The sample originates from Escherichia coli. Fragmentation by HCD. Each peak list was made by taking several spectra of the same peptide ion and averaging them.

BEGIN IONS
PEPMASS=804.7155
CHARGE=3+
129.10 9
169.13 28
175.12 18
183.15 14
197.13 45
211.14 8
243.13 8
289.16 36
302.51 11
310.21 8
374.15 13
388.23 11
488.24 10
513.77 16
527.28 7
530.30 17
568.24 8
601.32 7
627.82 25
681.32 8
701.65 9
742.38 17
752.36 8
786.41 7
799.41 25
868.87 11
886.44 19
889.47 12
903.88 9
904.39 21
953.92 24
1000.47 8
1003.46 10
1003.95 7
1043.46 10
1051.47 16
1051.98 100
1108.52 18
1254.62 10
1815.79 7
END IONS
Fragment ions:
* 175.12 = y1
* 388.23 = y4
* 530.30 = y6
* 568.24 = b5-NH3
* 681.32 = b6-NH3
* 742.38 = y8
* 752.36 = b7-NH3
* 799.41 = y9
* 886.44 = y10
* 1000.47 = y11
Candidates, best first:
#1 QDLNNLAQLQC(cam)NNSGPDAAAAAR (probable)
Theoretical neutral mass: 2411.1248 Da
Explained intensity: 21%
Residues the ladder does not order: Q1-N12, P16-D17